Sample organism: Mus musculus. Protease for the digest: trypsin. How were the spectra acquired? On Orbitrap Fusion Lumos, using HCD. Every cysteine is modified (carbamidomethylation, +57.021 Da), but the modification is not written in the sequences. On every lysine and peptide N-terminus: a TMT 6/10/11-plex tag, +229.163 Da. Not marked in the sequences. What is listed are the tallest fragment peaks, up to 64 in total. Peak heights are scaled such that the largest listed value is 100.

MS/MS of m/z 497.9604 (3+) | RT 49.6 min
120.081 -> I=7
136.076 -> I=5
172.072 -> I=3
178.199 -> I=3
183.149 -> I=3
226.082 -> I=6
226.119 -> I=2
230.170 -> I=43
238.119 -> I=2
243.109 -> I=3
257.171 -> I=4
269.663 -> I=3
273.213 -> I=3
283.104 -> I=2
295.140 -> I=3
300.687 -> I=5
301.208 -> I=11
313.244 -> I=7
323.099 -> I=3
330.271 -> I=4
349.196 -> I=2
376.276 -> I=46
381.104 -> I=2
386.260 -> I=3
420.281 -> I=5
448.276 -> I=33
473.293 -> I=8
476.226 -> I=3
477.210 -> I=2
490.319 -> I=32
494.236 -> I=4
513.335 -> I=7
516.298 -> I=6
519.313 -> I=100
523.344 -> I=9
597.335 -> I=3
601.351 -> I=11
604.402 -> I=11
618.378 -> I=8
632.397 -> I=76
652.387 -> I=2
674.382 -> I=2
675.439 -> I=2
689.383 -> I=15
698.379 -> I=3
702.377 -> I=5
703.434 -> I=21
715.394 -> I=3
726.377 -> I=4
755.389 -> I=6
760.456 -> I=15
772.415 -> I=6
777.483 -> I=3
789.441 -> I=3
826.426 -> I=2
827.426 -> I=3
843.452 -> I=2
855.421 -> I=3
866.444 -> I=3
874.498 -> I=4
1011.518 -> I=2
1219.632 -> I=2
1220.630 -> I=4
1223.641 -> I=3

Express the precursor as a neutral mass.
Evaluating 3 × (m/z − 1.00728) gives 1490.859 Da.

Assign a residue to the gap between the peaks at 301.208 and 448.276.
Taking the difference yields 147.068, in agreement with phenylalanine (F), residue mass 147.068.

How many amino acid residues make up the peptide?
Residues: 10.

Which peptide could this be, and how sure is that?
- AFALAGNQNK [99%]

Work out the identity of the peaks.
imm(F) 120.081, internal GN 172.072, intact tag 230.170, internal NQ 243.109, a(1) 273.213, b(1) 301.208, y(1) 376.276, a(2) 420.281, b(2) 448.276, y(2)-NH3 473.293, y(2) 490.319, b(3) 519.313, y(3)-NH3 601.351, a(4) 604.402, y(3) 618.378, b(4) 632.397, a(5) 675.439, b(5) 703.434, y(4)-NH3 715.394, b(6) 760.456, y(5)-NH3 772.415, y(5) 789.441, y(6)-NH3 843.452, b(7) 874.498

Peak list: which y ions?
y1, y2, y3 and y5.

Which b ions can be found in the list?
b1, b2, b3, b4, b5, b6 and b7.

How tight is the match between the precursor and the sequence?
The computed m/z is 497.9610; the error is therefore -1.2 ppm.

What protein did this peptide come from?
Murinoglobulin-1 (Mug1, P28665), residues 1155 to 1164.